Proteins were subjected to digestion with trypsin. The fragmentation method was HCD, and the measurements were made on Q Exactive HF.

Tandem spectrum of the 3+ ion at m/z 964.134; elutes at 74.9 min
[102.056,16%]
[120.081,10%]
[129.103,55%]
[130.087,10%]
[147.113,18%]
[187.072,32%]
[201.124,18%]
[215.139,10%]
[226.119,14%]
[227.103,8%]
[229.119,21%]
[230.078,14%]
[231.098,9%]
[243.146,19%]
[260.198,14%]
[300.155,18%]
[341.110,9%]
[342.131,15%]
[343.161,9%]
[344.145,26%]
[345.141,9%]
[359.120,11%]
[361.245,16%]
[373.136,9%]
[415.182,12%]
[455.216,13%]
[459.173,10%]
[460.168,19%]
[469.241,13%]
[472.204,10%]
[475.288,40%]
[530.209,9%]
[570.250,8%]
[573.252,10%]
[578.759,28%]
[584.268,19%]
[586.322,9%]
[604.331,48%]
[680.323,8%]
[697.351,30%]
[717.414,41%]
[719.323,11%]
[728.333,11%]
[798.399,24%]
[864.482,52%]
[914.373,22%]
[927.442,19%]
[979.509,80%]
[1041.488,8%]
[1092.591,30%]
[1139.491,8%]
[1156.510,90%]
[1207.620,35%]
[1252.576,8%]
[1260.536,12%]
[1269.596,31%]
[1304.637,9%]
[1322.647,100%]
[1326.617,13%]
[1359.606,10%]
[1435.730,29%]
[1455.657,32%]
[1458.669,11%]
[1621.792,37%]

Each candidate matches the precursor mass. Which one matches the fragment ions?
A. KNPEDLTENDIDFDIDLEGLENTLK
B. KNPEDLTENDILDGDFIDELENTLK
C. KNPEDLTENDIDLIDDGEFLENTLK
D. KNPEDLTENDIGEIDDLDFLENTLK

The peptide is KNPEDLTENDIGEIDDLDFLENTLK (D). How many b and y ions does each candidate match? 17 for A, 17 for B, 18 for C and 26 for D.

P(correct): 0.99
Marked peaks: imm. E 102.056 | imm. F 120.081 | y1-H2O 129.103 | y1-NH3 130.087 | y1 147.113 | internal GE 187.072 | internal DL-CO 201.124 | internal LT 215.139 | b2-NH3 226.119 | internal PE 227.103 | internal DL 229.119 | internal ND 230.078 | internal TE 231.098 | b2 243.146 | y2 260.198 | internal IGE 300.155 | internal END-H2O 341.110 | internal PED 342.131 | internal NDI 343.161 | internal IDD 344.145 | internal TEN 345.141 | internal END 359.120 | y3 361.245 | internal DIGE 415.182 | b8-H2O²⁺ 455.216 | internal DDLD 459.173 | internal TEND 460.168 | b4 469.241 | internal ENDI 472.204 | y4 475.288 | b10-NH3²⁺ 570.250 | b10²⁺ 578.759 | b5 584.268 | y5-H2O 586.322 | y5 604.331 | b6-NH3 680.323 | b6 697.351 | y6 717.414 | b13-H2O²⁺ 719.323 | b13²⁺ 728.333 | b7 798.399 | y7 864.482 | b8 927.442 | y8 979.509 | b9 1041.488 | y9 1092.591 | b10-NH3 1139.491 | b10 1156.510 | y10 1207.620 | b11-NH3 1252.576 | b11 1269.596 | y11-H2O 1304.637 | y11 1322.647 | b12 1326.617 | y12 1435.730 | b13 1455.657 | y14 1621.792